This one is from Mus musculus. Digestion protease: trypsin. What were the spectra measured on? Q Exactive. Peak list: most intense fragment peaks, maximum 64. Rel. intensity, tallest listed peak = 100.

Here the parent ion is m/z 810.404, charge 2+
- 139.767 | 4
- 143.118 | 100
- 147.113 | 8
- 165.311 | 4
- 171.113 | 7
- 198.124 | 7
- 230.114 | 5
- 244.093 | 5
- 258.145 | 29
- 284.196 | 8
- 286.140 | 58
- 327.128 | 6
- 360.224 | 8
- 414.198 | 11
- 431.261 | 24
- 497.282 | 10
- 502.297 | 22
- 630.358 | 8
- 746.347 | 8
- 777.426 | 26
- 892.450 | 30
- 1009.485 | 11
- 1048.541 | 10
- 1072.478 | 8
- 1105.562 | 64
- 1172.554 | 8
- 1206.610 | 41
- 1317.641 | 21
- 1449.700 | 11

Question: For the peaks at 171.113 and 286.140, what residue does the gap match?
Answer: The residue matching the gap of 115.027 is aspartate (D), residue mass 115.027.

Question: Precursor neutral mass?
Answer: Result 1618.793 Da; calc: (m/z − 1.00728) × 2.

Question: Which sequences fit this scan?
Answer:
1) [Carbamidomethyl]-LDQTGGVDFQAANVK (0.85)

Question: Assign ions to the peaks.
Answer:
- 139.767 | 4 ?
- 143.118 | 100 a(1)
- 147.113 | 8 y(1)
- 165.311 | 4 ?
- 171.113 | 7 b(1)
- 198.124 | 7 ?
- 230.114 | 5 internal-QT
- 244.093 | 5 internal-DQ
- 258.145 | 29 a(2)
- 284.196 | 8 ?
- 286.140 | 58 b(2)
- 327.128 | 6 ?
- 360.224 | 8 y(3)
- 414.198 | 11 b(3)
- 431.261 | 24 y(4)
- 497.282 | 10 ?
- 502.297 | 22 y(5)
- 630.358 | 8 y(6)
- 746.347 | 8 ?
- 777.426 | 26 y(7)
- 892.450 | 30 y(8)
- 1009.485 | 11 ?
- 1048.541 | 10 y(10)
- 1072.478 | 8 ?
- 1105.562 | 64 y(11)
- 1172.554 | 8 ?
- 1206.610 | 41 y(12)
- 1317.641 | 21 y(13)-NH3
- 1449.700 | 11 y(14)

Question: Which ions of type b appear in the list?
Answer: b1, b2 and b3.

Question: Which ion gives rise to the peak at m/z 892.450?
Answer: It is y(8) at m/z 892.450: the last 8 residues (DFQAANVK), charge 1+.